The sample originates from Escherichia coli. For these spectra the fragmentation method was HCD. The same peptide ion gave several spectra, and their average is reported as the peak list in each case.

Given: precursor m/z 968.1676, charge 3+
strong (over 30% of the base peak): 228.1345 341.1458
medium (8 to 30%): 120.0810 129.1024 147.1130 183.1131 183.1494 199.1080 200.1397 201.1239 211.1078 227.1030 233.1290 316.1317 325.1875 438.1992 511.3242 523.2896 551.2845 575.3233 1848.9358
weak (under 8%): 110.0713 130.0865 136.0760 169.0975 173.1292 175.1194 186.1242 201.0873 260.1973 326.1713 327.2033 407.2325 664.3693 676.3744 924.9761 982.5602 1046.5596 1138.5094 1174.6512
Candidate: LNVPENPIIPYIEGDGIGVDVTPAM[+15.9949]LK + a sodium ion in place of a proton (+21.982 Da) (site open)
ID confidence: 90%
Lower-ranked matches: none close
Organism: Escherichia coli
Labelled peaks: 147.1130 (y1+), 260.1973 (y2+), 407.2325 (y3+), 575.3233 (y5+), 676.3744 (y6+), 1046.5596 (y10+), 228.1345 (b2+), 327.2033 (b3+), 129.1024 (y1-H2O+), 130.0865 (y1-NH3+), 511.3242 (y5-CH4SO+), 982.5602 (y10-CH4SO+), 211.1078 (b2-NH3+), 200.1397 (a2+), 316.1317 (int(PAM[+15.9949])), 325.1875 (int(NPI)), 136.0760 (Y immonium)